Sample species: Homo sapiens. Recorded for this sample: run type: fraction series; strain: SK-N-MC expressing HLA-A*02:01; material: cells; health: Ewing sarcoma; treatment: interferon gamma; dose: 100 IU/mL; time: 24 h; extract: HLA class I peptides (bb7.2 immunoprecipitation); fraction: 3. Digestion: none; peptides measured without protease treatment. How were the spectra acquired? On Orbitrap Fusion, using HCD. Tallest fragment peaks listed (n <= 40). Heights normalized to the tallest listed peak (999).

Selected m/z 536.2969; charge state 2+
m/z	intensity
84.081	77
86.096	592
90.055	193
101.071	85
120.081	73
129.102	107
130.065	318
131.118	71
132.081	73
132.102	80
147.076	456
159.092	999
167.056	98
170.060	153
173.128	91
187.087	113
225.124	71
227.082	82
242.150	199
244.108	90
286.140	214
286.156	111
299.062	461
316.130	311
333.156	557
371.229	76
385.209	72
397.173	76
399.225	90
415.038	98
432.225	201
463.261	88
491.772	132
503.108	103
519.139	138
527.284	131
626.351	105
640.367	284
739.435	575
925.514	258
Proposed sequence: IQLDGLVWGA
Estimated probability: 99%
Modified residues: none
Elemental formula: C50H78N12O14
Precursor error: +3.0 ppm
Matched intensity: 64%
Bond coverage: 6 of 9
Precursor neutral mass: 1070.579 Da
Order not fixed by the main ion series: I1-Q2, L3-G5
Explained peaks:
* 159.092 = immonium W
* 86.096 = immonium L/I
* 739.435 = b7
* 333.156 = y3
* 147.076 = y2
* 640.367 = b6
* 925.514 = b8
* 286.140 = int. LDG
* 432.225 = y4
* 242.150 = b2
* 90.055 = y1
* 527.284 = b5
* 286.156 = int. VW
* 244.108 = int. WG
* 399.225 = int. LDGL
* 101.071 = immonium Q
* 385.209 = int. DGLV
* 225.124 = b2-NH3